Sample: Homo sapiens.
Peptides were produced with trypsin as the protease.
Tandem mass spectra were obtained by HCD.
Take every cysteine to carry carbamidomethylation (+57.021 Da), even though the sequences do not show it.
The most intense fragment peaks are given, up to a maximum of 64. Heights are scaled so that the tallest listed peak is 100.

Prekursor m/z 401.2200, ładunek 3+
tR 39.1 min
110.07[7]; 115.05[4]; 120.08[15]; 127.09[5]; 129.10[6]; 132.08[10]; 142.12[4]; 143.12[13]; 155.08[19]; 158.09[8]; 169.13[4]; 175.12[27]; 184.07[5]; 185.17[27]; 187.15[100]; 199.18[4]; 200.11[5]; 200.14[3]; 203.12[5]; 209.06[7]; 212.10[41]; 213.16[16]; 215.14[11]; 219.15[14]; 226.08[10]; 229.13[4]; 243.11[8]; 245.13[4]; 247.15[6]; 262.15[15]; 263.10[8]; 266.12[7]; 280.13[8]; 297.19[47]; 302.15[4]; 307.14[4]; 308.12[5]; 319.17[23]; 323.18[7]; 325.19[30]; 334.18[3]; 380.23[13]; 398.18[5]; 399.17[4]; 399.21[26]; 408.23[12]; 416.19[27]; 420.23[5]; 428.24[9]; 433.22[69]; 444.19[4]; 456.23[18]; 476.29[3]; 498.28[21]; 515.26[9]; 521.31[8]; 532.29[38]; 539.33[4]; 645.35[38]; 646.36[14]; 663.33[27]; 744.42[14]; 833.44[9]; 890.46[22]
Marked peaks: 175.12 (y1) | 262.15 (y2) | 319.17 (y3) | 433.22 (y4) | 532.29 (y5) | 663.33 (y6) | 833.44 (y8) | 890.46 (y9) | 215.14 (b2) | 158.09 (y1-NH3) | 245.13 (y2-NH3) | 302.15 (y3-NH3) | 416.19 (y4-NH3) | 515.26 (y5-NH3) | 408.23 (b5-H2O) | 521.31 (b6-H2O) | 187.15 (a2) | 115.05 (internal-GG) | 127.09 (internal-PG-CO) | 155.08 (internal-PG) | 212.10 (internal-PGG) | 325.19 (internal-LPGG) | 456.23 (internal-PGGIM)
Candidate: TLPGGIMVNGSR, 0.99
Modified residues: none
Elemental formula: C50H88N16O16S
Mass error: +8.0 ppm
Matched intensity: 55%
Source protein: Guanylate-binding protein 5 (GBP5, Q96PP8)
Protein positions: 279-290
Precursor neutral mass: 1200.638 Da
Residues whose order the peaks leave open: T1-L2, G5-I6